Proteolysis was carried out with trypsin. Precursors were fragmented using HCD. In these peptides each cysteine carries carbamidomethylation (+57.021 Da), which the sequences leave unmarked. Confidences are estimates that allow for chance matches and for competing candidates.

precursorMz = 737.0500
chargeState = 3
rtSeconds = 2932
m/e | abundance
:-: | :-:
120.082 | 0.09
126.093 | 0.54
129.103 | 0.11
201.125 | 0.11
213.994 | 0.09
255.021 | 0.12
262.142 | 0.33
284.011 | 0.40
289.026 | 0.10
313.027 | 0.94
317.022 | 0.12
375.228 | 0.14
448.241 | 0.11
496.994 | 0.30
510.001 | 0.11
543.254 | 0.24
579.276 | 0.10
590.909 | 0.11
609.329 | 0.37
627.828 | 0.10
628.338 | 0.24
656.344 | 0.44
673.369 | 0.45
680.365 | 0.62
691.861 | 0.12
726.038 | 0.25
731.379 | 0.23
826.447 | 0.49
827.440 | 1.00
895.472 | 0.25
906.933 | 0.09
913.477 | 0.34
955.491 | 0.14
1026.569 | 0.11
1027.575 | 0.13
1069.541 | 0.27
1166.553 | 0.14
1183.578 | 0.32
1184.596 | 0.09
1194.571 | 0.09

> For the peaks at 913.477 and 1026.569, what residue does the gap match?
Here the gap is 113.092, a match for leucine or isoleucine (L/I) with its residue mass of 113.084.

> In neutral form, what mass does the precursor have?
Multiplying (m/z − 1.00728) by 3 gives a neutral mass of 2208.128 Da.

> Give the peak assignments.
262.142 is y2; 375.228 is y3; 609.329 is y5; 680.365 is y6; 827.440 is y7; 955.491 is y8; 1069.541 is y9; 1183.578 is y10; 543.254 is b4; 656.344 is b5; 826.447 is b6; 913.477 is b7; 1026.569 is b8; 627.828 is b10^2; 691.861 is b11^2; 129.103 is y1-H2O; 1166.553 is y10-NH3; 895.472 is b7-H2O; 448.241 is b7-H2O^2; 731.379 is precursor-NH3^3; 201.125 is SL internal; 120.082 is F immonium; 126.093 is K(ac)-NH3 immonium; 1027.575 is b8 M+1

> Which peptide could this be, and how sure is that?
EREQIK(ac)SLNNQFASFIDK - confident, 98%

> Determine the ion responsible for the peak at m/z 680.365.
The peak at m/z 680.365 is the ion y6, which here means the last 6 residues (ASFIDK), charge 1+.

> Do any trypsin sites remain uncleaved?
The sequence shows 1: after R2.